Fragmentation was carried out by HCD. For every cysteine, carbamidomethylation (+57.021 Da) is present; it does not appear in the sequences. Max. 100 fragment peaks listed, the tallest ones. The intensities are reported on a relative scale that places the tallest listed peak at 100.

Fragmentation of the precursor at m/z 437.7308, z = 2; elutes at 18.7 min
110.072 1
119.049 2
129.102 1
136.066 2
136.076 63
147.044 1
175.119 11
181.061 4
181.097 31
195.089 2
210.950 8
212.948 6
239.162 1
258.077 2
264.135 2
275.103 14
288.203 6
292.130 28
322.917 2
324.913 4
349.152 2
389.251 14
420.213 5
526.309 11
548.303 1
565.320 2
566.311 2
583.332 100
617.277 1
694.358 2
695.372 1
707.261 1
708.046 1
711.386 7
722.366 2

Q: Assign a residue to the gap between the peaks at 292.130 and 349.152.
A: The residue matching the gap of 57.022 is glycine (G), residue mass 57.021.

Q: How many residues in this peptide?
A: Residues: 7.

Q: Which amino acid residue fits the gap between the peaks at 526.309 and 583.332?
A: With a residue mass of 57.021, glycine (G) matches the gap of 57.023.

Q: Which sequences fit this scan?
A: YQGHTLR [99%]

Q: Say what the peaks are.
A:
583.332	y5
136.076	Imm-Y
292.130	b2
389.251	y3
275.103	b2-NH3
175.119	y1
526.309	y4
711.386	y6
288.203	y2
565.320	y5-H2O
349.152	b3
694.358	y6-NH3
264.135	a2
195.089	int(GH)
110.072	Imm-H

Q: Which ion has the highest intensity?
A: For m/z 583.332, the assignment is y5: the last 5 residues (GHTLR), charge 1+.

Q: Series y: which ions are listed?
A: y1, y2, y3, y4, y5 and y6.

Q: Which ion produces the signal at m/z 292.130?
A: Ion: b2. m/z: 292.130. Corresponds to the first 2 residues (YQ), charge 1+.

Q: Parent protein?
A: Structure-specific endonuclease subunit MUS81 (MUS81, Q96NY9), residues 423 to 429.